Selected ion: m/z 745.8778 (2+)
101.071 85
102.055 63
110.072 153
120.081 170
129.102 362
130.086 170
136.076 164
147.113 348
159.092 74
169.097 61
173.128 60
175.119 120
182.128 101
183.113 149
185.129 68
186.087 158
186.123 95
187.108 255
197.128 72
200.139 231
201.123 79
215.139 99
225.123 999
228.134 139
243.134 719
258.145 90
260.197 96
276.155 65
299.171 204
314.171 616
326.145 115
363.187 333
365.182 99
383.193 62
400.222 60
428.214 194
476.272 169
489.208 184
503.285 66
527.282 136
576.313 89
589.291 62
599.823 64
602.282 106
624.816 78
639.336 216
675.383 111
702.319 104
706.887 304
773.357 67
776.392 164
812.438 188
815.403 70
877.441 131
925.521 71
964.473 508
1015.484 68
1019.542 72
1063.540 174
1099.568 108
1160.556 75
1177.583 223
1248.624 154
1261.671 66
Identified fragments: a1 (102.055), imm(H) (110.072), y1-H2O (129.102), y1-NH3 (130.086), imm(Y) (136.076), y1 (147.113), int. VS-H2O (169.097), int. IS-CO (173.128), int. IS-H2O (183.113), int. IA (185.129), int. AN (186.087), int. VS (187.108), int. IS (201.123), a2 (215.139), b2-H2O (225.123), b2 (243.134), y2-H2O (258.145), y2 (276.155), int. IAN (299.171), b3 (314.171), int. STH (326.145), y3 (363.187), a4 (400.222), b4 (428.214), y4 (476.272), int. STHY (489.208), b5 (527.282), y10(2+) (589.291), y11(2+) (624.816), y5 (639.336), y6 (776.392), y7 (877.441), y8 (964.473), b9 (1015.484), y9 (1063.540), y10-NH3 (1160.556), y10 (1177.583), y11 (1248.624)
Best hit: [+42.0106]-SIANVSTHYISEK
Confidence: high, 99%
Chemical formula: C65H103N17O23; Monoisotopic mass: 1489.7413 Da; Cleavages seen: 11 of 12; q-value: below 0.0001; Precursor neutral mass: 1489.741 Da

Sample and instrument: Organism: Drosophila melanogaster. For digestion, trypsin was used. Fragment spectra were generated by HCD and measured on Q Exactive.